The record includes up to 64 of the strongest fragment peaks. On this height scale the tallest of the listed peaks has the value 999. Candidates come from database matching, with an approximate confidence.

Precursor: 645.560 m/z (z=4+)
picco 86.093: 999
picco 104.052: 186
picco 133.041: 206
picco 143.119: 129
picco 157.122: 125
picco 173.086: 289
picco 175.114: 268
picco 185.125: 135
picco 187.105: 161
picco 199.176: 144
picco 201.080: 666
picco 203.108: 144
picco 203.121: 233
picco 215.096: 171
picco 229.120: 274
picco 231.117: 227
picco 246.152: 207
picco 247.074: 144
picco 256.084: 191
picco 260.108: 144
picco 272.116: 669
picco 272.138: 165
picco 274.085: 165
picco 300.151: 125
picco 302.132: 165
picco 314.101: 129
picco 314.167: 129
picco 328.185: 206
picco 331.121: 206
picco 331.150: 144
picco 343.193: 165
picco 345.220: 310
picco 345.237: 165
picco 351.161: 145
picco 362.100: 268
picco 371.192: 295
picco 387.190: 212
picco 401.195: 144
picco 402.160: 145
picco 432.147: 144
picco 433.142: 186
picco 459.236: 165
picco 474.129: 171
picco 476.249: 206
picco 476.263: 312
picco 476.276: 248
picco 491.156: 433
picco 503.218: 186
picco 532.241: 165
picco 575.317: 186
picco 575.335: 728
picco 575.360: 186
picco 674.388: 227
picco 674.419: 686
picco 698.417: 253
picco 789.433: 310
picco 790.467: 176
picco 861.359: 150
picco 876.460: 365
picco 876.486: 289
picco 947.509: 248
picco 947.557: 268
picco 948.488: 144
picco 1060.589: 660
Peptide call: AEAVC(cam)SQDAMDDIILASDVVMVAR
Assignment confidence: 90%
Alternatives: nothing close
Chemical formula: C106H179N29O39S3
Calculated mass: 2578.2077 Da
Matched intensity: 38%
Cleavages seen: 10 of 23
Source protein: Pyruvate kinase II (pykA, P21599)
Protein positions: 227-250
Species: Escherichia coli
Observed mass: 2578.211 Da
Marked peaks: 246.15 is y2, 345.22 is y3, 476.26 is y4, 575.34 is y5, 674.39 is y6, 789.43 is y7, 876.46 is y8, 947.51 is y9, 1060.59 is y10, 371.19 is b4, 459.24 is y4-NH3, 362.10 is int(MDD), 387.19 is int(LASD), 402.16 is int(SQDA), 491.16 is int(C(cam)SQD), 86.09 is imm L/I, 104.05 is imm M

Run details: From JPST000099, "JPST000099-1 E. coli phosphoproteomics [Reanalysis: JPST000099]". The analysed material came from Escherichia coli. Conditions of this sample: extract: phosphopeptide enrichment. The digesting enzyme was trypsin. The mass spectrometer was TripleTOF 5600.